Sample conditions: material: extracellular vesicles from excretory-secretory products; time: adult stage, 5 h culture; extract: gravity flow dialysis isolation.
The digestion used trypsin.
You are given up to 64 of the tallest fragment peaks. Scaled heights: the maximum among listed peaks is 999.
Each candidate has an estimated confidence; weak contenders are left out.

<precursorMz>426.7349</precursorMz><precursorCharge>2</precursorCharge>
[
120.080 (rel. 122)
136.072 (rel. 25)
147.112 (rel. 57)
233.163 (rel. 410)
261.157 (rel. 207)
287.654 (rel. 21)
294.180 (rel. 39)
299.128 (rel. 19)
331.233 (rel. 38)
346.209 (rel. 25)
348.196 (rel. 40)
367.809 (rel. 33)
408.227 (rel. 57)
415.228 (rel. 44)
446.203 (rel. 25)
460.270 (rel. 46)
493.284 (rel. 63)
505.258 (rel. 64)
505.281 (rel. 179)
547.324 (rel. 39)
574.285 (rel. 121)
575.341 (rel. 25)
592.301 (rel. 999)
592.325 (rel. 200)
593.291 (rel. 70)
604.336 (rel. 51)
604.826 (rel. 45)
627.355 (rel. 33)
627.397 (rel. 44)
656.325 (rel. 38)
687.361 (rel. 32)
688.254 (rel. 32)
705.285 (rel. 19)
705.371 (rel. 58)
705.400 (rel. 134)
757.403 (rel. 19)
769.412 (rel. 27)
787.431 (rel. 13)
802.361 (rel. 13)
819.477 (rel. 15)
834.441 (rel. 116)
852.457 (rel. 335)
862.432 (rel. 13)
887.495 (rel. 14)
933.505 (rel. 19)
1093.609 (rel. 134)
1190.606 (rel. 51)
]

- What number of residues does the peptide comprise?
  Peptide length = 7 residues.

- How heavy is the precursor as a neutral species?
  That works out to 851.455 Da: (m/z − 1.00728) × 2.

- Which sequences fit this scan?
  FIPFSNK (95%)

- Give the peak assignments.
  y1 +K (147.112) | y6 (705.400) | b2 +FI (261.157) | b4 +PF (505.281) | b5 +S (592.301) | y5-H2O (574.285) | y5-H2O^2 (287.654) | a2 (233.163) | precursor (852.457) | int PFSN (446.203) | imm F (120.080)

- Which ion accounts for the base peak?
  The peak at m/z 592.301 is b5: the first 5 residues (FIPFS), charge 1+.

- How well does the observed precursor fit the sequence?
  From the calculated m/z, 426.7343, an error of +1.3 ppm follows.